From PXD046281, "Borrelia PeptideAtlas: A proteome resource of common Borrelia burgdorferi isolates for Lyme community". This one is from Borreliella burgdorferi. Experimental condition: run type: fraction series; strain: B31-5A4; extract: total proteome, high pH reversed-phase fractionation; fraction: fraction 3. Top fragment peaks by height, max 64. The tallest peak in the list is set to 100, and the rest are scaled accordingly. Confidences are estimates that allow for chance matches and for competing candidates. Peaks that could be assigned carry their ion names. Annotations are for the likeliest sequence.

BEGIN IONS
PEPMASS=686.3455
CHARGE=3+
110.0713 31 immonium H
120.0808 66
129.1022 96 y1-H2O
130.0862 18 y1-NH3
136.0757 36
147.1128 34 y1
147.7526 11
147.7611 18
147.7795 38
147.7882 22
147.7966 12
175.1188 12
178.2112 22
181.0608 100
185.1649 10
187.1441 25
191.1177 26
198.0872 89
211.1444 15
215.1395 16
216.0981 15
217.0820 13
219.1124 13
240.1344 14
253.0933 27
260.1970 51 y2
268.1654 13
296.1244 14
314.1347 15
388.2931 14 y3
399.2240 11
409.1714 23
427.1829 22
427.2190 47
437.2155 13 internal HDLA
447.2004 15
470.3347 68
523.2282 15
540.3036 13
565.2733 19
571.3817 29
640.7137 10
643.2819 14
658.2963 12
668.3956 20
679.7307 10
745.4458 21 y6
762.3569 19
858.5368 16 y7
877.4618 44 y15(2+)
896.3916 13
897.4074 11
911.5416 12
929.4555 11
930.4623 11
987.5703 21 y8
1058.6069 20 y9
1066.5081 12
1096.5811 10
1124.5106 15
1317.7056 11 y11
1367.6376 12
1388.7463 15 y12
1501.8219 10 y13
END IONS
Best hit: [Acetyl]-NM[Oxidation]HDLAQMAEIDLEKIK
Est. probability: 0.90
Formula: C87H145N23O30S2; Theoretical neutral mass: 2055.9969 Da; Explained intensity: 27%; Bonds covered: 11 of 16; Measured neutral mass: 2056.015 Da; Order not shown by the fragments: N1-M2, H3-D4, Q7-M8, D12-E14